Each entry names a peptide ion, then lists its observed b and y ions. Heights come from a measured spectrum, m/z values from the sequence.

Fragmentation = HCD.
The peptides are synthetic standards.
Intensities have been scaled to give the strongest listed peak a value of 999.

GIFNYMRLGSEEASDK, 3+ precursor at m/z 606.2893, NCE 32
147.113 287 y1
171.113 328 b2
262.140 181 y2
349.172 174 y3
420.209 161 y4
546.270 92 y10++
549.251 99 y5
611.790 289 y11++
693.322 504 y12++
750.343 642 y13++
765.326 81 y7
822.348 67 y8
823.878 999 y14++
935.432 103 y9
1385.637 69 y12

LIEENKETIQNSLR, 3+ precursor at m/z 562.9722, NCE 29
175.119 47 y1
227.175 216 b2
288.203 17 y2
309.172 4 y5++
356.218 20 b3
365.714 4 y6++
375.235 54 y3
479.248 5 b8++
485.261 4 b4
489.278 167 y4
544.807 71 y9++
601.828 164 y10++
617.337 325 y5
666.349 128 y11++
730.421 119 y6
730.871 999 y12++
787.413 228 y13++
831.468 235 y7
856.441 15 b7
957.489 58 b8
960.511 239 y8
1070.573 6 b9
1088.606 40 y9
1202.649 16 y10

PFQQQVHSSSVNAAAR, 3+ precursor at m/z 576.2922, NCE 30
175.119 95 y1
245.128 359 b2
317.193 68 y3
373.187 183 b3
388.230 86 y4
433.219 246 b7++
476.735 111 b8++
500.252 324 y10++
501.246 98 b4
502.273 225 y5
520.251 62 b9++
549.786 201 y11++
601.342 114 y6
613.815 98 y12++
629.304 145 b5
670.323 100 b12++
677.845 160 y13++
688.374 195 y7
705.842 63 b13++
728.373 160 b6
741.874 645 y14++
775.406 454 y8
815.408 999 y15++
862.438 629 y9
999.497 270 y10
1098.565 71 y11

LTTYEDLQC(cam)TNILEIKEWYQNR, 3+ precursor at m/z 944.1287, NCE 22
175.119 84 y1
215.139 365 b2
316.187 62 b3
417.220 37 y3
479.250 75 b4
512.254 85 y7++
568.796 113 y8++
580.284 95 y4
608.293 191 b5
633.317 186 y9++
689.859 134 y10++
723.320 195 b6
766.363 70 y5
803.423 126 y12++
836.404 168 b7
853.947 271 y13++
895.406 161 y6
933.962 842 y14++
964.462 93 b8
997.991 999 y15++
1054.533 456 y16++
1112.047 944 y17++
1176.568 899 y18++
1258.100 402 y19++
1308.624 598 y20++
1452.667 55 b12

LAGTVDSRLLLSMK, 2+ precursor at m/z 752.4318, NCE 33
147.113 999 y1
185.128 274 b2
242.150 275 b3
278.153 376 y2
343.198 206 b4
365.185 442 y3
478.269 158 y4
660.371 550 y12++
695.890 321 y13++
947.571 307 y8
1026.594 486 b10
1062.598 313 y9
1139.678 415 b11
1161.666 187 y10
1319.735 289 y12
1357.751 157 b13
1390.772 151 y13

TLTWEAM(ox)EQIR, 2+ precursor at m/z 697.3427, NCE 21
175.119 136 y1
215.139 319 b2
288.203 84 y2
316.187 228 b3
416.262 80 y3
502.266 43 b4
539.753 219 y8++
545.304 105 y4
590.277 999 y9++
631.309 96 b5
646.819 40 y10++
692.340 156 y5
702.346 33 b6
763.377 430 y6
849.381 28 b7
892.419 471 y7
978.424 28 b8
1078.499 352 y8
1106.482 32 b9
1179.546 352 y9
1219.566 55 b10